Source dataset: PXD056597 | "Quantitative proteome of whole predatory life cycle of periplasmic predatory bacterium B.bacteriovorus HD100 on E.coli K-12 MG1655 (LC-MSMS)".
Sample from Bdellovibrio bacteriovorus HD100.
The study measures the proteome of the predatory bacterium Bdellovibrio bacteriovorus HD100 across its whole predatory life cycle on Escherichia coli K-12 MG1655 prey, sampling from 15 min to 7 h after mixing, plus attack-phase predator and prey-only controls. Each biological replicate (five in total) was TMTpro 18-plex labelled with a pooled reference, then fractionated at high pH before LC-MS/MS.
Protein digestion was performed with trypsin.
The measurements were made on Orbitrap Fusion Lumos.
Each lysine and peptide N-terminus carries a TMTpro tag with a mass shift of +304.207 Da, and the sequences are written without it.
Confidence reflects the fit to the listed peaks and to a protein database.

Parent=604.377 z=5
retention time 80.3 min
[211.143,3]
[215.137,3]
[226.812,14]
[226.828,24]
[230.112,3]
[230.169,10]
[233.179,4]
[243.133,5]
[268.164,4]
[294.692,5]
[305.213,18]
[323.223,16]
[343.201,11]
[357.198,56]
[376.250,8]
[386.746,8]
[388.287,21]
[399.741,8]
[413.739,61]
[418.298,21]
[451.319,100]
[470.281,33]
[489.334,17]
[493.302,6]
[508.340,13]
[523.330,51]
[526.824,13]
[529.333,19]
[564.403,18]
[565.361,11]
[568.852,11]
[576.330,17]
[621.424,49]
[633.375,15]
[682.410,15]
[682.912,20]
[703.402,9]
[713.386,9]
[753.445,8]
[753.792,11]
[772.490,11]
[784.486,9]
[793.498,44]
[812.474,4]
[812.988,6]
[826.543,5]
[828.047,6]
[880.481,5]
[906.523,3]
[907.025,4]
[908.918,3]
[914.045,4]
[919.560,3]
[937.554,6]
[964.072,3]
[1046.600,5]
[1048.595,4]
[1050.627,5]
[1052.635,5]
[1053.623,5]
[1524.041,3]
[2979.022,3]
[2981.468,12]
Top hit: VGDHLILTKPLGTGTLTAGLK [firm]
PTMs: only the fixed ones; Chemical formula: C119[13C]21H240N28[15N]6O37; Theoretical neutral mass: 3016.8470 Da; Share of listed intensity explained: 46%; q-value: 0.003; Species: Bdellovibrio bacteriovorus
Annotated peaks:
211.143  int PL
215.137  int LT
230.112  int TAG
268.164  int PLG
305.213  whole tag
357.198  b4++
413.739  b5++
451.319  y1
470.281  b6++
526.824  b7++
529.333  b9+++
564.403  y2
576.330  b3
621.424  y3
713.386  b4
784.486  b9-H2O++
1052.635  b7